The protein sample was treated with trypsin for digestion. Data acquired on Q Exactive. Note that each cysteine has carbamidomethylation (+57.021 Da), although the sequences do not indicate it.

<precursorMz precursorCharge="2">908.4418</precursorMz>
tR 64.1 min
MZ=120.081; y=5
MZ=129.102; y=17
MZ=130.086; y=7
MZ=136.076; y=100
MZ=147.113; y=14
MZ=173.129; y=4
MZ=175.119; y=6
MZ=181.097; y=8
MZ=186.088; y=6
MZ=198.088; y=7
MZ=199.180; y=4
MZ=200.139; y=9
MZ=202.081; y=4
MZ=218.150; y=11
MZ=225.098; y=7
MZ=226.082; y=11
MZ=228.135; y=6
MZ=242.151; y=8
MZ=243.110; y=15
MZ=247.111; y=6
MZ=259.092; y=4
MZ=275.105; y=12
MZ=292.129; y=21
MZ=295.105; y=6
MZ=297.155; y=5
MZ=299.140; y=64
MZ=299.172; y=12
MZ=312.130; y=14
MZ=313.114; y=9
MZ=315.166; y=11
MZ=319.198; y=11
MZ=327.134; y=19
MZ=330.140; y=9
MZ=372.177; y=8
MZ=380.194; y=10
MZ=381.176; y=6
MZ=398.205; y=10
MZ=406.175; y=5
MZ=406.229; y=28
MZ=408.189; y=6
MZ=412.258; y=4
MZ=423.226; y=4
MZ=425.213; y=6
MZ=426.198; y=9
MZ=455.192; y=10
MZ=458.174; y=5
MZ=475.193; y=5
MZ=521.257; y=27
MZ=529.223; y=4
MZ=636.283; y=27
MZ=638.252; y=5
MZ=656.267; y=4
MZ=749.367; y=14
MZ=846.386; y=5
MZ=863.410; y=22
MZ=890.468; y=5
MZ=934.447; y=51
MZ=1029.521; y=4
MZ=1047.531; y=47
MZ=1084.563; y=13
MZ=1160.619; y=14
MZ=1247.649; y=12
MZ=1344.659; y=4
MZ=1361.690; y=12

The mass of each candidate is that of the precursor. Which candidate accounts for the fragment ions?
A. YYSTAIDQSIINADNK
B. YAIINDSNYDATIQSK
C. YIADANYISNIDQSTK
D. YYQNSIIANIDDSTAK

Choose D, YYQNSIIANIDDSTAK. Matches among the b and y ions: 2 for A, 1 for B, 1 for C and 16 for D.

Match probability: 99%
Ions assigned:
| m/z | ion |
|---|---|
| 129.10 | y1-18 |
| 130.09 | y1-17 |
| 136.08 | immonium Y |
| 147.11 | y1 |
| 186.09 | internal-AN |
| 200.14 | y2-18 |
| 202.08 | internal-NS |
| 218.15 | y2 |
| 228.14 | internal-NI |
| 243.11 | internal-QN |
| 292.13 | internal-YQ |
| 297.16 | internal-NSI-18 |
| 299.14 | a2 |
| 299.17 | internal-IAN |
| 312.13 | internal-QNS-18 |
| 315.17 | internal-NSI |
| 319.20 | y3 |
| 327.13 | b2 |
| 330.14 | internal-QNS |
| 406.18 | internal-YQN |
| 406.23 | y4 |
| 412.26 | internal-IIAN |
| 455.19 | b3 |
| 521.26 | y5 |
| 636.28 | y6 |
| 638.25 | b5-18 |
| 656.27 | b5 |
| 749.37 | y7 |
| 846.39 | y8-17 |
| 863.41 | y8 |
| 934.45 | y9 |
| 1029.52 | y10-18 |
| 1047.53 | y10 |
| 1160.62 | y11 |
| 1247.65 | y12 |
| 1344.66 | y13-17 |
| 1361.69 | y13 |